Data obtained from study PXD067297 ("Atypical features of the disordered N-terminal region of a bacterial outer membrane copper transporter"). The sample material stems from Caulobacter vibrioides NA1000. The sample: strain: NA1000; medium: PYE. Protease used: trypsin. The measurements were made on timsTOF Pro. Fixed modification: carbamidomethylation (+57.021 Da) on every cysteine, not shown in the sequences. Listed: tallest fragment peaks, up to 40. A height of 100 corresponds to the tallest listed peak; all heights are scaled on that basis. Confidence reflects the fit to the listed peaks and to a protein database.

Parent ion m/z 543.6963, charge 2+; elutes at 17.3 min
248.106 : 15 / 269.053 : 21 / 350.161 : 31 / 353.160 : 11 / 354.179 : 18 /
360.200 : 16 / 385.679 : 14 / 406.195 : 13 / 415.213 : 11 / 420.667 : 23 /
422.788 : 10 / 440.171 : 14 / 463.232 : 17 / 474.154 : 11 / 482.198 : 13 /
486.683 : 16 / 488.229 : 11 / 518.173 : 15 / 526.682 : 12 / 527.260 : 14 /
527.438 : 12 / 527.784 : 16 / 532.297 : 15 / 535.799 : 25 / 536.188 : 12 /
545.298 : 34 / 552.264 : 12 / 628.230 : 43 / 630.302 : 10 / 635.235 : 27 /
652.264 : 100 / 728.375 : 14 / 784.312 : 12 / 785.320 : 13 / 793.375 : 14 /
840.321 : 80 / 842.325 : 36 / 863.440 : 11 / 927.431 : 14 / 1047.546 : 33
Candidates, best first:
#1 DMGMGNMHHG [possible]
Neutral mass: 1085.378 Da
Annotated peaks: 350.161 y3; 420.667 y8++; 440.171 internal-GNMH; 474.154 b5-H2O; 635.235 y6-NH3; 652.264 y6; 840.321 y8